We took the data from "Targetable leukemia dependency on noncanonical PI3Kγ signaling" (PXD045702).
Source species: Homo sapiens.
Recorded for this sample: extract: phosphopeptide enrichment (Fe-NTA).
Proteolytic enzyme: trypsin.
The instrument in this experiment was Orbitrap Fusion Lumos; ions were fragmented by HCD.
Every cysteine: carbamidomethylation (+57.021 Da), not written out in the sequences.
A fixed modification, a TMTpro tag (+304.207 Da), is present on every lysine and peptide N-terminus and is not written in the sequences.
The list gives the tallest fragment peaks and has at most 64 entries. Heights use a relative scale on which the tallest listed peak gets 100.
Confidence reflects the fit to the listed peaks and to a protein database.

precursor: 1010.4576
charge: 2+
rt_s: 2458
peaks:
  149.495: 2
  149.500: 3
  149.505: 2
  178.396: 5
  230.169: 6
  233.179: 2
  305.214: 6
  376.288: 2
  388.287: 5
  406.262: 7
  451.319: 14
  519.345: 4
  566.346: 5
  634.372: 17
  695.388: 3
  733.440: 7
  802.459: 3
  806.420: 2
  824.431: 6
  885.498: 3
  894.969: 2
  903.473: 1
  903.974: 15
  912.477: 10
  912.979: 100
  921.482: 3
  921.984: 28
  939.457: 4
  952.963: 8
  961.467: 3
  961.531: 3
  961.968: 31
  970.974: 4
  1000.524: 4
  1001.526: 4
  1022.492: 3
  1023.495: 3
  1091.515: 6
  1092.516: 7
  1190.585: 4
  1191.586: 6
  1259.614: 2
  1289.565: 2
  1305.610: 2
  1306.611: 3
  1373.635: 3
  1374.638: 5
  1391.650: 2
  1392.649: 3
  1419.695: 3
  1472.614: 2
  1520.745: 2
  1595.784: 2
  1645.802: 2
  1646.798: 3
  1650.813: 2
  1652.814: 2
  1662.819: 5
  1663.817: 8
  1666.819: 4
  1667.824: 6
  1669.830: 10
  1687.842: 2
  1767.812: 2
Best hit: TLDVS(+79.97)T(+79.97)DEEDK
Reliability: 0.99
Bond coverage: 9 of 10; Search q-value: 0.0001; Organism: Homo sapiens; Precursor neutral mass: 2018.901 Da; Residues the ladder does not order: S5-T6
Assigned peaks: 634.372 b3 | 451.319 y1 | 406.262 b1 | 733.440 b4 | 305.214 intact tag | 824.431 y4 | 566.346 y2 | 519.345 b2 | 939.457 y5 | 695.388 y3 | 961.467 p-H3PO4++ | 802.459 b5-H3PO4 | 1023.495 y6-H3PO4 isotope | 1022.492 y6-H3PO4 | 806.420 y4-H2O